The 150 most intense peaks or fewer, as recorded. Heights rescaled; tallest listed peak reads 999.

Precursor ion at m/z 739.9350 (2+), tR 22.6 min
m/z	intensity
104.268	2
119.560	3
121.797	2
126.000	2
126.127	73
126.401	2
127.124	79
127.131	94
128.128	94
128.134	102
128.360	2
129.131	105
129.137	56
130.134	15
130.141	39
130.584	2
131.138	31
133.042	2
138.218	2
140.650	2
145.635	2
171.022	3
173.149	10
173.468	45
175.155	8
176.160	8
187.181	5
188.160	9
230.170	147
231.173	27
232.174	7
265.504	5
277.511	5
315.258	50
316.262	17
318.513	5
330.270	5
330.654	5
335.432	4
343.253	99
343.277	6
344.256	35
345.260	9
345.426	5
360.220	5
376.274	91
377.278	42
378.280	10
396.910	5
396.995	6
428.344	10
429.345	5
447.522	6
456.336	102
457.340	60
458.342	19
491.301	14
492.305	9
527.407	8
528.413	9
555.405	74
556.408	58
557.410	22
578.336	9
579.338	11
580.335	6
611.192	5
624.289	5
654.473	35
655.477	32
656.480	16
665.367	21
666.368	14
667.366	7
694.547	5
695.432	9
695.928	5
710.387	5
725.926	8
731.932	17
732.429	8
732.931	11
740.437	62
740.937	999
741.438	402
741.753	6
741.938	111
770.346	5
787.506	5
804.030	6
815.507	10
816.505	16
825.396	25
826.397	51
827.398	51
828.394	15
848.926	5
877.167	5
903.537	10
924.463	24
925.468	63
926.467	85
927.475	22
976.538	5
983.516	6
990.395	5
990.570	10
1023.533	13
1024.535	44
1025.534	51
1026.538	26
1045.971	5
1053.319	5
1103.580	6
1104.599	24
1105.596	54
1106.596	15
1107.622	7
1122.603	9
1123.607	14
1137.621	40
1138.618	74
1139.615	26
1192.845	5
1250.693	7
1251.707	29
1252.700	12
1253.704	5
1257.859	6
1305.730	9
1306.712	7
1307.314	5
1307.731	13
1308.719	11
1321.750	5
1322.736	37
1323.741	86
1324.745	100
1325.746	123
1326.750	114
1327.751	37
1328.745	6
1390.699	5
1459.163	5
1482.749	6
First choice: [TMT6plex]-LLVVC[Carbamidomethyl]SSDK[TMT6plex], very strong
Modifications: a TMT 6/10/11-plex tag on the N-terminus, carbamidomethylation on C5 and a TMT 6/10/11-plex tag on K9
Formula: C59[13C]8H117N13[15N]2O19S
Theoretical neutral mass: 1477.8580 Da
Precursor mass error: -1.7 ppm
Matched intensity: 33%
Bonds covered: 8 of 8
Taxon: Chaetomium thermophilum
Neutral mass: 1477.855 Da
Peak assignments: y1 +K[TMT6plex] = 376.274, y2 +D = 491.301, y3 +S = 578.336, y4 +S = 665.367, y5 +C[Carbamidomethyl] = 825.396, y6 +V = 924.463, y7 +V = 1023.533, b1 +[TMT6plex]-L = 343.253, b2 +L = 456.336, b3 +V = 555.405, b4 +V = 654.473, a1 = 315.258, a2 = 428.344, a3 = 527.407, C(cam) immonium = 133.042, whole tag = 230.170, tag reporter = 126.127, tag reporter = 127.124, tag reporter = 127.131, tag reporter = 128.128, tag reporter = 128.134, tag reporter = 129.131, tag reporter = 129.137, tag reporter = 130.134, tag reporter = 130.141, tag reporter = 131.138, whole tag M+1 = 231.173, whole tag M+2 = 232.174, a1 M+1 = 316.262, b1 M+1 = 344.256, b1 M+2 = 345.260, y1 M+1 = 377.278, y1 M+2 = 378.280, a2 M+1 = 429.345, b2 M+1 = 457.340, b2 M+2 = 458.342, y2 M+1 = 492.305, y4 M+1 = 666.368, y4 M+2 = 667.366

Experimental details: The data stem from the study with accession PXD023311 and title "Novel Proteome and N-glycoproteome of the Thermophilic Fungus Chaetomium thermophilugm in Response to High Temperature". Taxonomy: Thermochaetoides thermophila. The enzyme used for digestion was trypsin. The peptide ions were fragmented by HCD; the mass spectrometer was Q Exactive Plus.